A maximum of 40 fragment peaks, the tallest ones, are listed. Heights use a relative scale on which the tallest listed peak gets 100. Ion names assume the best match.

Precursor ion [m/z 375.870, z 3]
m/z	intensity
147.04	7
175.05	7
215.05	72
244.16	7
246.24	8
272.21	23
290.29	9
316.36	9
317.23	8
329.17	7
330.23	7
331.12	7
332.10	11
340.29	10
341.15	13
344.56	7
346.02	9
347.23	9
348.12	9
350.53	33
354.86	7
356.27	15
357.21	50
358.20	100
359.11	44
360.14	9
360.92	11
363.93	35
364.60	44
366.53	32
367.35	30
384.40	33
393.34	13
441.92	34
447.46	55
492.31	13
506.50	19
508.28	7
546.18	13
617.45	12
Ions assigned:
| m/z | ion |
|---|---|
| 441.92 | y7++ |
| 384.40 | y6++ |
| 506.50 | y8++ |
| 393.34 | y3+ |
| 492.31 | y4+ |
| 341.15 | b3-H2O+ |
| 246.24 | y2+ |
| 147.04 | y1+ |
| 244.16 | b2+ |
Candidates, best first:
  NEDFKVFVK | high, 99%
Elemental formula: C53H80N12O15
Monoisotopic mass: 1124.5866 Da
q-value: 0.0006
Source protein: Elongation factor Ts (tsf, Q185S9)
Position in protein: 88-96

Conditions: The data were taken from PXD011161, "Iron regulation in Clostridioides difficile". The material is from Clostridioides difficile 050-P50-2011. Sample details: material: cells (cytoplasmic proteome); genotype: wild type; treatment: low iron; dose: 0.2 µM iron; time: exponential growth phase; medium: Clostridium difficile minimal medium (CDMM). Cleavage enzyme: trypsin. The peptide ions were fragmented by CID; the mass spectrometer was LTQ Orbitrap Elite. Low-resolution MS/MS; allow 0.5 m/z on fragment masses.